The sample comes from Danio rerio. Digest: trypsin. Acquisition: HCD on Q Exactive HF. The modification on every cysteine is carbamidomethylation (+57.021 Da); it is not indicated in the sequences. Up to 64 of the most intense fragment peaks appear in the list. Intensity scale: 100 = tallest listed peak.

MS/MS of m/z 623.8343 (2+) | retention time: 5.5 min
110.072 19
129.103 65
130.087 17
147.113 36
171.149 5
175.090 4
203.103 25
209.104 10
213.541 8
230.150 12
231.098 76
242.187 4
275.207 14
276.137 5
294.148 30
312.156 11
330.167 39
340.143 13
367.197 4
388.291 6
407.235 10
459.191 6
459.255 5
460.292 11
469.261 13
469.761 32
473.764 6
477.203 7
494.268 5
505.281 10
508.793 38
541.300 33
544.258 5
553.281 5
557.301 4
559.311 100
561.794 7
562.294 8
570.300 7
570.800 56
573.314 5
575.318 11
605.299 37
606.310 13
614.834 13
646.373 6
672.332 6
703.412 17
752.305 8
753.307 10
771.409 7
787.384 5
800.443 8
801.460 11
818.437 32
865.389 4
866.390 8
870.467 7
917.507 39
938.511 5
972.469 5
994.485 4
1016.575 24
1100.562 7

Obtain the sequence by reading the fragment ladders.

At charge 2+, a precursor m/z of 623.8343 gives a neutral mass of 1245.654 Da.

y series (read from the C-terminus; start 19.018, water plus a proton):
y1 147.113: +128.095 = K
y2 275.207: +128.094 = K
y4 460.292: +185.085 = possibly A + N, or G + Q (order not shown)
y5 575.318: +115.026 = D
y6 703.412: +128.094 = K
y7 818.437: +115.025 = D
y8 917.507: +99.070 = V
y9 1016.575: +99.068 = V
From: last y ion; to: whole peptide (MH+); difference: 230.09 = possibly E + T (order not shown)

Stepping through the b ions from the N-terminus, beginning from a proton (1.007):
b2 231.098: +230.091 = possibly E + T, or M + V (order not shown)
b3 330.167: +99.069 = V
b5 544.258: +214.091 = possibly D + V (order not shown)
b7 787.384: +243.126 = possibly D + K, or R + S (order not shown)
b9 972.469: +185.085 = possibly A + N, or G + Q (order not shown)
b10 1100.562: +128.093 = K
Last b ion to MH+ minus water: 128.09 = K

That gives [230.091 Da]VVDKD[185.085 Da]KK; these steps do not settle the rest.

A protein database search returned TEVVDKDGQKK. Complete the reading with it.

TE weighs 230.090, for the gap of 230.091.
GQ weighs 185.080, for the gap of 185.085.
Peptide mass: 1245.656 Da (calculated).

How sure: confident
What each peak is:
ion	m/z
y1-H2O	129.103
y1-NH3	130.087
y1	147.113
a2	203.103
b2	231.098
y2	275.207
b3-H2O	312.156
b3	330.167
y8++	459.255
y4	460.292
y9++	508.793
b5	544.258
y5-H2O	557.301
y10++	573.314
y5	575.318
precursor-H2O++	614.834
y6	703.412
b7	787.384
y7	818.437
y8	917.507
b9	972.469
y9	1016.575
b10	1100.562